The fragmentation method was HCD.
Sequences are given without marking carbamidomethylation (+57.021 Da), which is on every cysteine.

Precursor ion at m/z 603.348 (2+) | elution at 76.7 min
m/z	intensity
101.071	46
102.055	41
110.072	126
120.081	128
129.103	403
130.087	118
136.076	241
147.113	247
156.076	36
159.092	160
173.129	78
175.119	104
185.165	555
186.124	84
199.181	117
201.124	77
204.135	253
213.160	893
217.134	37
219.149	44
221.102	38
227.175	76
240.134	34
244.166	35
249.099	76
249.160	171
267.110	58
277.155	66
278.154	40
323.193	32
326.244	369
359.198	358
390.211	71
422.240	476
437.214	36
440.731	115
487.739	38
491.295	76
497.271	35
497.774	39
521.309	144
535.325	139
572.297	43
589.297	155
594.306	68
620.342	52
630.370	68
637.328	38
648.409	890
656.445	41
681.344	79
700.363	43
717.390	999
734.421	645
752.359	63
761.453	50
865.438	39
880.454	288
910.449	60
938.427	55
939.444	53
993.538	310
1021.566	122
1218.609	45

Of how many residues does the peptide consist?
Peptide length = 10 residues.

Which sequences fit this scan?
1. LVLYPETSRK - 0.99

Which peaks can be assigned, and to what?
102.055 = imm(E) | 129.103 = y1-H2O | 130.087 = y1-NH3 | 136.076 = imm(Y) | 147.113 = y1 | 185.165 = a2 | 213.160 = b2 | 249.160 = int LY-CO | 277.155 = int LY | 326.244 = b3 | 359.198 = y6++ | 440.731 = y7++ | 491.295 = y4 | 497.271 = y8++ | 497.774 = y8++ isotope | 620.342 = y5 | 700.363 = y6-NH3 | 717.390 = y6 | 880.454 = y7 | 993.538 = y8

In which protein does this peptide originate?
Torsin-4A (TOR4A, Q9NXH8), residues 99 to 108.